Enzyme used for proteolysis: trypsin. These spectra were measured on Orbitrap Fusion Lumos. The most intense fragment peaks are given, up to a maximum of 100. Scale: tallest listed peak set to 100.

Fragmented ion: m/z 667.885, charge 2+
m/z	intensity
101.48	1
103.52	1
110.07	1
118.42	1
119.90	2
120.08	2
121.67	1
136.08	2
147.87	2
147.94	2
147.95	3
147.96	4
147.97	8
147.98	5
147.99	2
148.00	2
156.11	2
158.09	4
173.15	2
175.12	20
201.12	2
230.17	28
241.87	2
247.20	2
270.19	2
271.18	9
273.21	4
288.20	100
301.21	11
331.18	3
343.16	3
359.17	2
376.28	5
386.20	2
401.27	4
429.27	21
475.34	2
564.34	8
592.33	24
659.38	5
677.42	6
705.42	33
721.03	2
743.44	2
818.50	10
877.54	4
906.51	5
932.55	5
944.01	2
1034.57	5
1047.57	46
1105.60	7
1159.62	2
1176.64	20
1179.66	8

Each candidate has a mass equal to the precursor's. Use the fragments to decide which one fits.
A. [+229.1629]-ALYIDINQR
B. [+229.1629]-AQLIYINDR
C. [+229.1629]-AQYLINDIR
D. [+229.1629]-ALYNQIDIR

Pick C, [+229.1629]-AQYLINDIR. Matched b and y ions by option: 3 for A, 6 for B, 12 for C and 6 for D.

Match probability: 0.99
Fragment ions: 288.20 is y(2), 1047.57 is b(7), 705.42 is b(4), 230.17 is tag ion, 592.33 is b(3), 429.27 is b(2), 175.12 is y(1), 301.21 is b(1), 818.50 is b(5), 271.18 is y(2)-NH3, 564.34 is a(3), 677.42 is a(4), 906.51 is y(7), 1034.57 is y(8), 659.38 is precursor-NH3++, 932.55 is b(6), 158.09 is y(1)-NH3, 273.21 is a(1), 401.27 is a(2), 343.16 is int. IND, 743.44 is y(6), 136.08 is Imm-Y, 270.19 is y(2)-H2O, 386.20 is y(3)-NH3